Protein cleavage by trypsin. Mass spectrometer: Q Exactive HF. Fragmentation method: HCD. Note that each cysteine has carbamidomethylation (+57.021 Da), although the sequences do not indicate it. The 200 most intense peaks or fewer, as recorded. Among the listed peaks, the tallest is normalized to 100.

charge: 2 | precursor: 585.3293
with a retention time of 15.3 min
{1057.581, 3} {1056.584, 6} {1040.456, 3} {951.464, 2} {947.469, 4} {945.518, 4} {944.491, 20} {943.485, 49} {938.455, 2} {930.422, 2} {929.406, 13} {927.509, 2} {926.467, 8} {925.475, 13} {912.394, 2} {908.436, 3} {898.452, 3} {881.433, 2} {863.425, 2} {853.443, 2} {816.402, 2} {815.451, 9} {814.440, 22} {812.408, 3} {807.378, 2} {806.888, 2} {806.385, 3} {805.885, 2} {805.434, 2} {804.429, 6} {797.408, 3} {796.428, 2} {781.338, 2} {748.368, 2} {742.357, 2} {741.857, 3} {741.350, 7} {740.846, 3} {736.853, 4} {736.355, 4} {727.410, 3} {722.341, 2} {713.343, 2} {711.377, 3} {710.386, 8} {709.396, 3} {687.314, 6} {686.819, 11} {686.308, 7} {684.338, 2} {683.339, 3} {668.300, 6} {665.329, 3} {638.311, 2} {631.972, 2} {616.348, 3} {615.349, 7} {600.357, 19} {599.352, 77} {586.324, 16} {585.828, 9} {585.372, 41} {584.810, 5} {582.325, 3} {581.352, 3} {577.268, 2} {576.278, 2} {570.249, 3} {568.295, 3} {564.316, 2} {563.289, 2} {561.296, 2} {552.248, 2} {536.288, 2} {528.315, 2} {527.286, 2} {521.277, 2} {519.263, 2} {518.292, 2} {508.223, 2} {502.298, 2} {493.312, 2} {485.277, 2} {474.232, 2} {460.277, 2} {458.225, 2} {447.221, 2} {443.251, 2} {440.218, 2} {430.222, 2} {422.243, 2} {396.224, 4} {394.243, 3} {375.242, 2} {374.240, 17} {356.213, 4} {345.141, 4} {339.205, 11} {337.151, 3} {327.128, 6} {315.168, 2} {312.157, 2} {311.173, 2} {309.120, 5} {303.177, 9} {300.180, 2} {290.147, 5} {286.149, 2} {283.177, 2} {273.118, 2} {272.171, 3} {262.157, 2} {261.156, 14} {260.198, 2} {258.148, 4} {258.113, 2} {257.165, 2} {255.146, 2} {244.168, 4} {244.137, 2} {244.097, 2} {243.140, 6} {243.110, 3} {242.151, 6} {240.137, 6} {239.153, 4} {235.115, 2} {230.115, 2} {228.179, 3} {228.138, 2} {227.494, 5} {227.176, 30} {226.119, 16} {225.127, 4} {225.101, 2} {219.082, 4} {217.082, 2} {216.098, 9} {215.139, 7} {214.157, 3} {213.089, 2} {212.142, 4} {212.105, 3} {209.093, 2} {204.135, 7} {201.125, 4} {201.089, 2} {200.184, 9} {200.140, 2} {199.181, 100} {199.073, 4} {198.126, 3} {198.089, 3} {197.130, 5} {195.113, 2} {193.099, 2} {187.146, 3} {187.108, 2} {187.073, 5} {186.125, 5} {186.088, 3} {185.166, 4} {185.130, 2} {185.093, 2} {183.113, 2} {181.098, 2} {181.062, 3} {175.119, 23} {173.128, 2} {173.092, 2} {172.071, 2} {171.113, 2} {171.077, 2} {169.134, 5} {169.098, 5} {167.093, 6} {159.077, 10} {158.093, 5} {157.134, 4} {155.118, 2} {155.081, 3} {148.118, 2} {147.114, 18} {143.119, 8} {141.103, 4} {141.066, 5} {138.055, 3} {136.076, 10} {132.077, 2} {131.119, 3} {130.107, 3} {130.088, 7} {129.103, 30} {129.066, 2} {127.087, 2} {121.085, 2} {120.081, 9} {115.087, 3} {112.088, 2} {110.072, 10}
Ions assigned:
y1-H2O	129.103
y1-NH3	130.088
y1-H2O+i	130.107
int LG-CO	143.119
y1	147.114
y1+i	148.118
int LG	171.113
y2-H2O	186.125
y2-NH3	187.108
int SQ-H2O	198.089
int QP-CO	198.126
int ES-H2O	199.073
a2	199.181
a2+i	200.184
y2	204.135
int QL-CO	214.157
int SQ	216.098
int ES	217.082
int QP	226.119
b2	227.176
b2+i	228.179
int QL	242.151
y5-NH3²⁺	243.140
y3	261.156
y3+i	262.157
y6²⁺	300.180
int ESQ-H2O	327.128
int PQL	339.205
int ESQ	345.141
y4	374.240
y4+i	375.242
int PQLG	396.224
b4	443.251
int IESQ	458.225
y5-NH3	485.277
y5	502.298
y6-NH3	582.325
y6	599.352
y6+i	600.357
y7-NH3	710.386
y7	727.410
b7	796.428
y8-NH3	797.408
y8	814.440
y8+i	815.451
y9-H2O	925.475
y9-NH3	926.467
y9	943.485
y9+i	944.491
Candidate sequences:
#1 LIESQPQLGGK, 99%
Molecular formula: C51H88N14O17; Cleavages seen: 9 of 10; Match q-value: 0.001; Neutral mass: 1168.644 Da; Order not shown by the fragments: none